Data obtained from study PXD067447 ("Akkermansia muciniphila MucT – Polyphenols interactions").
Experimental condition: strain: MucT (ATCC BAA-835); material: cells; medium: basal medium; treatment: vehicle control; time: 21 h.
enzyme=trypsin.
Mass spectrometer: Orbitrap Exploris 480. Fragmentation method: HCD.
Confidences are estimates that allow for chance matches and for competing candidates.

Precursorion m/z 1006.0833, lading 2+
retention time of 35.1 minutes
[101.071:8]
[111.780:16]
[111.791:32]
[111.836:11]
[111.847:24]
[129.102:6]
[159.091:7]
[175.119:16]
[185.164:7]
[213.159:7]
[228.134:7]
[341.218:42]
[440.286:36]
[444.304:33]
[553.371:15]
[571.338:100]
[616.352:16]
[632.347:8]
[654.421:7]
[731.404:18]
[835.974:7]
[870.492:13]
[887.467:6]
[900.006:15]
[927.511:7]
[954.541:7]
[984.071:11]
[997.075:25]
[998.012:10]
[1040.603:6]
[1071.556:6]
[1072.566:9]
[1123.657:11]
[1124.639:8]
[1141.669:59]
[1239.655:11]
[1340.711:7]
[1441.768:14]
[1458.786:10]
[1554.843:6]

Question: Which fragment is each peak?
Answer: y1 +R at 175.119; y3 +LR at 444.304; y5 +GD at 616.352; y10 at 1141.669; y10++ at 571.338; y13 +TTD at 1458.786; y15++ +VI at 835.974; y16++ +Q at 900.006; b2 +IV at 213.159; b3 +Q at 341.218; b4 +V at 440.286; b5 +I at 553.371; b6 +T at 654.421; b8 +TD at 870.492; b9 +G at 927.511; b10 +I at 1040.603; y8-NH3 at 954.541; y10-H2O at 1123.657; y10-NH3 at 1124.639; y12-NH3 at 1340.711; y13-NH3 at 1441.768; y14-NH3 at 1554.843; a2 at 185.164; p-H2O++ at 997.075; internal VQ at 228.134; imm Q at 101.071

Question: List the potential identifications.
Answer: IVQVITTDGILIEGDLRR
Confidence in the match: secure

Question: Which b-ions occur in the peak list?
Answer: b2, b3, b4, b5, b6, b8, b9 and b10.

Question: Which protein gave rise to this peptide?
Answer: Small ribosomal subunit protein uS13 (rpsM, B2UNG5), residues 56 to 73.

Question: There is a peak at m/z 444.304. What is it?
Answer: m/z: 444.304 | Ion: y3 | Description: the last 3 residues (LRR), charge 1+

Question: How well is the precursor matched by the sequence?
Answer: From the calculated m/z, 1006.0809, an error of +2.3 ppm follows.